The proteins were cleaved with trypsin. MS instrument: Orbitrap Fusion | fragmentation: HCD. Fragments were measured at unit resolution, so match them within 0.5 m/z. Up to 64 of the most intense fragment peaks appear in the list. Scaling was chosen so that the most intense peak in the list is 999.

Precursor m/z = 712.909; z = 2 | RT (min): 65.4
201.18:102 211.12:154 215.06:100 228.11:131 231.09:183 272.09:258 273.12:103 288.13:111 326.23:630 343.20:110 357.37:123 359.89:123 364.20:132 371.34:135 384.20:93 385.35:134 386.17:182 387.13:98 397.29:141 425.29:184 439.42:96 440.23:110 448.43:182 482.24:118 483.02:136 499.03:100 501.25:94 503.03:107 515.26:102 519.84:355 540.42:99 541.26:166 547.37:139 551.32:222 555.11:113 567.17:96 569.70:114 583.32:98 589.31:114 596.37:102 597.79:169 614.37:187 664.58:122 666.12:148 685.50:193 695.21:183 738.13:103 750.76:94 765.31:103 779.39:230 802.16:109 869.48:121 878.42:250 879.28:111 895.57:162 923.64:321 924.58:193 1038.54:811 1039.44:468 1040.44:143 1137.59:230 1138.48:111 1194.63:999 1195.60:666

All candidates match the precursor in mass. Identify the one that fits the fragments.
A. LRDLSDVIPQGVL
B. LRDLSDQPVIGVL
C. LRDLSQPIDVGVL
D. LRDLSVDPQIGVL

C
Matched b and y fragment ions: 8 for A, 8 for B, 13 for C and 10 for D.

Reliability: very strong
Peak labels:
- 231.09: y2
- 288.13: y3
- 385.35: b3
- 519.84: b9^2
- 923.64: b8
- 924.58: b8 M+1
- 1038.54: b9
- 1039.44: b9 M+1
- 1137.59: b10
- 1138.48: b10 M+1
- 1194.63: b11
- 1195.60: b11 M+1